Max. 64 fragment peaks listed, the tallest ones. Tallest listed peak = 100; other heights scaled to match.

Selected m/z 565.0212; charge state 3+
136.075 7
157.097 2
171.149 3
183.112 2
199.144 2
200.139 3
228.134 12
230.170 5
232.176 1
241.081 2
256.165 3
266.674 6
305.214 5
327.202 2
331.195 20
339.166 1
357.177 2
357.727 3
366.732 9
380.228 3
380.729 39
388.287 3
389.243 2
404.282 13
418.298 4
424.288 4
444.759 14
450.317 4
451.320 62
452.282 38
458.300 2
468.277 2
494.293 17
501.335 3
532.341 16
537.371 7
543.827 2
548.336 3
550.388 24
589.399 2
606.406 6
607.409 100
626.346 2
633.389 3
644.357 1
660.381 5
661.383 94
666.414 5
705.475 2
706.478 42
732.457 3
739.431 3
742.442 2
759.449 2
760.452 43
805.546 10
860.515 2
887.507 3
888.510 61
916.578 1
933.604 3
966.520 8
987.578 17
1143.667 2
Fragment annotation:
mz,ion
607.409,y(3)
661.383,b(3)
451.320,y(1)
888.510,b(5)
760.452,b(4)
706.478,y(4)
550.388,y(2)
987.578,b(6)
532.341,b(2)
404.282,b(1)
228.134,internal-VQ
805.546,y(5)
305.214,intact tag
200.139,internal-VQ-CO
171.149,internal-VV-CO
732.457,a(4)
933.604,y(6)
256.165,internal-VVG
633.389,a(3)
860.515,a(5)
199.144,internal-VV
1143.667,b(8)
157.097,internal-VG
357.177,internal-QEV
327.202,internal-VQV
742.442,b(4)-H2O
589.399,y(3)-H2O
916.578,y(6)-NH3
644.357,b(3)-NH3
339.166,internal-QEV-H2O
Top hit: (+304.21)-VQEVQVVGVK(+304.21)
Assignment confidence: near certain
Monoisotopic mass: 1692.0431 Da
Mass error: -0.8 ppm
Intensity explained: 69%
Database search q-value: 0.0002
From protein: Medium-chain acyl-CoA ligase ACSF2, mitochondrial (ACSF2, Q96CM8)
Residues: 535-544
Order not shown by the fragments: none

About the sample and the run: Organism(s): Homo sapiens. Conditions of this sample: strain: GSC456; material: glioblastoma stem cells; health: glioblastoma; fraction: 04. Enzyme: trypsin. The instrument in this experiment was Orbitrap Fusion Lumos; ions were fragmented by HCD.